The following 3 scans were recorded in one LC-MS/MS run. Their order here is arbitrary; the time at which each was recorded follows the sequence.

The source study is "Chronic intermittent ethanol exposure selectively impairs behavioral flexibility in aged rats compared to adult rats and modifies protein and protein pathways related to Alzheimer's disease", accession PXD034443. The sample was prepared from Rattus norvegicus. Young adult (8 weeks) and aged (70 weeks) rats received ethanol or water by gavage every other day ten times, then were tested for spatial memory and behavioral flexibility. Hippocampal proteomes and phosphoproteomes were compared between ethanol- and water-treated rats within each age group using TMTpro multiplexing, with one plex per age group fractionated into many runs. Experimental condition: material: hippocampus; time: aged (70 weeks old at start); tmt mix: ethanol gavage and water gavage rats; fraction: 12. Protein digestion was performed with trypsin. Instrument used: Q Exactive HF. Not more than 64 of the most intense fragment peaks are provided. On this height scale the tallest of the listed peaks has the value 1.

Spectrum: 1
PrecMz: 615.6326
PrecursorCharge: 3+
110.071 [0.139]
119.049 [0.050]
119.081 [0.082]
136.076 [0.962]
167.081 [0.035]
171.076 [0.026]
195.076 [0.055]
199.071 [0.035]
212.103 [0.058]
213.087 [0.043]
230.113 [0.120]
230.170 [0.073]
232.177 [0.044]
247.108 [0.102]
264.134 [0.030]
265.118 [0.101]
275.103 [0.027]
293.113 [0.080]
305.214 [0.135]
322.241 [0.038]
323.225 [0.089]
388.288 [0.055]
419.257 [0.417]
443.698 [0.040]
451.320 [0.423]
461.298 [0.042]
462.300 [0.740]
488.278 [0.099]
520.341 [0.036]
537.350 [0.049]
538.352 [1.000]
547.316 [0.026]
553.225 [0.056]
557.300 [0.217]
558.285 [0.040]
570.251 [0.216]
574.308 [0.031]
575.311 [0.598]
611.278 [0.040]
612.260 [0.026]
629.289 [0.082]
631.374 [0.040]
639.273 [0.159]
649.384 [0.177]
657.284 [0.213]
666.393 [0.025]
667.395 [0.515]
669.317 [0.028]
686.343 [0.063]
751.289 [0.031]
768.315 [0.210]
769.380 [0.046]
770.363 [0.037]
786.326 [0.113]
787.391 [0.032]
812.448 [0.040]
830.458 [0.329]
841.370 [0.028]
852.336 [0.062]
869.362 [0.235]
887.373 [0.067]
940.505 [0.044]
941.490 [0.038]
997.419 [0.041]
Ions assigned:
  136.076 Imm-Y
  212.103 TQ-H2O internal
  230.113 TQ internal
  265.118 YE-CO internal
  275.103 YE-H2O internal
  293.113 YE internal
  305.214 cleaved tag
  419.257 b1
  451.320 y1
  520.341 y2-H2O
  538.352 y2
  553.225 b2-NH3
  570.251 b2
  629.289 a3
  639.273 b3-H2O
  649.384 y3-H2O
  657.284 b3
  667.395 y3
  768.315 b4-H2O
  786.326 b4
  812.448 y4-H2O
  830.458 y4
  869.362 b5-H2O
  887.373 b5
  940.505 y5-H2O
  941.490 y5-NH3
  997.419 b6-H2O
Top hit: [+304.2071]-NC[+47.9847]SETQYESK[+304.2071]
Assignment confidence: 90%
Elution time: 41.6 minutes

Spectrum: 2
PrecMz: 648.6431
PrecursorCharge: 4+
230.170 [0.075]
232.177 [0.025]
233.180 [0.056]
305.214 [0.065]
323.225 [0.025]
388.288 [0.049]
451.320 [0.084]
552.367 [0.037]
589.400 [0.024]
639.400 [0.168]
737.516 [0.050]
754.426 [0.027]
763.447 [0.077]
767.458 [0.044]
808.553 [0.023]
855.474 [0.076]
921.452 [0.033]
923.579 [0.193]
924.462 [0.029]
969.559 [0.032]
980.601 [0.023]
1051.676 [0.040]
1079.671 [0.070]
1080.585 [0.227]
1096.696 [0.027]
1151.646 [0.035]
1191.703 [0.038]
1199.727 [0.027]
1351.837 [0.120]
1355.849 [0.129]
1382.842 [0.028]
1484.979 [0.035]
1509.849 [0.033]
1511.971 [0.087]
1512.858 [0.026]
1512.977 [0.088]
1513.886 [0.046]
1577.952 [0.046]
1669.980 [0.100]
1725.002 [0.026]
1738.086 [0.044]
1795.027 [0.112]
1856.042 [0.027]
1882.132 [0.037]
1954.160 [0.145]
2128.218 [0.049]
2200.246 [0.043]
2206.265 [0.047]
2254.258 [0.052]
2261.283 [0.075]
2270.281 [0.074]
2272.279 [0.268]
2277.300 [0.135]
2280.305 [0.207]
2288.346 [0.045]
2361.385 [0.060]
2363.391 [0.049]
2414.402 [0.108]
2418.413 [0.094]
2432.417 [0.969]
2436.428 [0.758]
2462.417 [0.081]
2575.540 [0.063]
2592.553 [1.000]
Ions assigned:
  305.214 cleaved tag
  451.320 y1
  552.367 y2
  639.400 y3
  737.516 b1
  754.426 y4
  808.553 b2
  855.474 y5
  923.579 b3
  980.601 b4
  1051.676 a5
  1079.671 b5
  1080.585 y7
  1511.971 b6
  1512.977 b6 13C
Top hit: [+304.2071]-K[+304.2071]ADGVK[+304.2071]PQTN[+0.9840]STK[+304.2071]
Assignment confidence: 99%
Elution time: 33.8 minutes

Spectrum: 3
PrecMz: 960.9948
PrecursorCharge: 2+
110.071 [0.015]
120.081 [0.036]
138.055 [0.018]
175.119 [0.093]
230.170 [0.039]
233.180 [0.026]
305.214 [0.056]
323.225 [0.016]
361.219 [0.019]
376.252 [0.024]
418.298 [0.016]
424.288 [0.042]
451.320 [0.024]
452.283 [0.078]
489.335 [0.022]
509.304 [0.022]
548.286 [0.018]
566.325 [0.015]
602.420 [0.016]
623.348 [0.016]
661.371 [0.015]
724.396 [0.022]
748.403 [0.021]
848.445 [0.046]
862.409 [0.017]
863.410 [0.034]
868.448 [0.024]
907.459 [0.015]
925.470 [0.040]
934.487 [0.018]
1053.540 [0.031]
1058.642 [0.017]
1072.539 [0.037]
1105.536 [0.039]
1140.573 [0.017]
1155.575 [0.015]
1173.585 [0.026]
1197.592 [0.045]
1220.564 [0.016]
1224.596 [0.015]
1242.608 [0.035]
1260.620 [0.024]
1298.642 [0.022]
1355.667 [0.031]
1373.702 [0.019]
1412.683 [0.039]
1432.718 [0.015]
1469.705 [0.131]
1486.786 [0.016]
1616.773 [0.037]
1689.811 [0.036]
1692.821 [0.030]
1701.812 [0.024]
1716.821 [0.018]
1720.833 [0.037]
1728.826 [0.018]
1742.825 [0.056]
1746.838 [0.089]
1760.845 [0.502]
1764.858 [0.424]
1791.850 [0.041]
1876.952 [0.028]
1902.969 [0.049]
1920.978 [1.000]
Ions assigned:
  120.081 Imm-F
  175.119 y1
  305.214 cleaved tag
  424.288 a1
  452.283 b1
  509.304 b2
  548.286 y4
  566.325 b3
  623.348 b4
  661.371 y5
  724.396 b5
  748.403 y6
  868.448 b7
  907.459 b8-H2O
  925.470 b8
  1053.540 y9
  1072.539 b9
  1140.573 y10
  1155.575 b10-H2O
  1173.585 b10
  1197.592 y11
  1242.608 b11-H2O
  1260.620 b11
  1298.642 y12
  1355.667 y13
  1373.702 b12
  1412.683 y14
  1469.705 y15
  1486.786 b13
  1920.978 prec
Top hit: [+304.2071]-FGGGTGSGFTSLLMER
Assignment confidence: 99%
Elution time: 85.9 minutes